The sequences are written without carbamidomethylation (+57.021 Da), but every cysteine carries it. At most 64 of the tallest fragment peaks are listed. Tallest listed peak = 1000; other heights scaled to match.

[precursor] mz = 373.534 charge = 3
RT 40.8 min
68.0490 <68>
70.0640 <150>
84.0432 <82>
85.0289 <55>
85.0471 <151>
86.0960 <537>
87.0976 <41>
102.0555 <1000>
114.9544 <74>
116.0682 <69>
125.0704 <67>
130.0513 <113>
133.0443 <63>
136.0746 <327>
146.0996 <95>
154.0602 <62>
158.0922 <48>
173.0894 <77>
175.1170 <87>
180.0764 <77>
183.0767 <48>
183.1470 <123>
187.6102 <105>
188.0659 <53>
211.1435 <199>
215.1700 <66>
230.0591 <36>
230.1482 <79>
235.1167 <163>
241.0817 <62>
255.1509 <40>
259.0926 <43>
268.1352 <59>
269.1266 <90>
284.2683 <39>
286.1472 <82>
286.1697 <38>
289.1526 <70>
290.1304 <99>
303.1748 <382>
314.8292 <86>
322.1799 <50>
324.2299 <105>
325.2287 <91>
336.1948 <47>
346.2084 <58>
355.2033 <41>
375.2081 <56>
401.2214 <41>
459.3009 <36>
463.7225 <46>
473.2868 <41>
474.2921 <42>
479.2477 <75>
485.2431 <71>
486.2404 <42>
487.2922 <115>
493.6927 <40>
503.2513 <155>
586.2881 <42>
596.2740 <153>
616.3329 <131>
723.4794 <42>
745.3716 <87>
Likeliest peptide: IPLYEEAQR (99%)
Modified residues: none
Calculated monoisotopic mass: 1117.5768 Da
Explained intensity: 56%
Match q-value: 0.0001
Measured neutral mass: 1117.580 Da
Order not fixed by the main ion series: I1-P2
Peak identities:
68.0490 <68> = none
70.0640 <150> = imm. P
84.0432 <82> = imm. E-H2O
85.0289 <55> = none
85.0471 <151> = none
86.0960 <537> = imm. L/I
87.0976 <41> = none
102.0555 <1000> = imm. E
114.9544 <74> = none
116.0682 <69> = none
125.0704 <67> = none
130.0513 <113> = none
133.0443 <63> = none
136.0746 <327> = imm. Y
146.0996 <95> = none
154.0602 <62> = none
158.0922 <48> = y1-NH3
173.0894 <77> = none
175.1170 <87> = y1
180.0764 <77> = none
183.0767 <48> = none
183.1470 <123> = a2
187.6102 <105> = y3++
188.0659 <53> = none
211.1435 <199> = b2
215.1700 <66> = none
230.0591 <36> = none
230.1482 <79> = none
235.1167 <163> = none
241.0817 <62> = none
255.1509 <40> = none
259.0926 <43> = none
268.1352 <59> = none
269.1266 <90> = none
284.2683 <39> = none
286.1472 <82> = y2-NH3
286.1697 <38> = none
289.1526 <70> = none
290.1304 <99> = none
303.1748 <382> = y2
314.8292 <86> = none
322.1799 <50> = none
324.2299 <105> = b3
325.2287 <91> = none
336.1948 <47> = none
346.2084 <58> = none
355.2033 <41> = none
375.2081 <56> = none
401.2214 <41> = none
459.3009 <36> = none
463.7225 <46> = none
473.2868 <41> = none
474.2921 <42> = none
479.2477 <75> = none
485.2431 <71> = y4-H2O
486.2404 <42> = none
487.2922 <115> = b4
493.6927 <40> = none
503.2513 <155> = y4
586.2881 <42> = none
596.2740 <153> = none
616.3329 <131> = b5
723.4794 <42> = none
745.3716 <87> = b6

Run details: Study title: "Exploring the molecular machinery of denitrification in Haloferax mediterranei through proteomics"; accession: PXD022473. Organism(s): Haloferax mediterranei ATCC 33500. Experimental condition: strain: R-4 (ATCC 33500); material: membrane fraction (detergent micelles); genotype: wild type; treatment: anaerobic with 50 mM nitrate (denitrifying); time: 6 days anaerobic incubation; medium: 20% salt water with 0.5% yeast extract; extract: Triton X-100 solubilised membrane proteins; method: reversed-phase peptide LC, positive ESI QTOF, Auto MS/MS. The sample was digested using trypsin. Fragmentation | CID.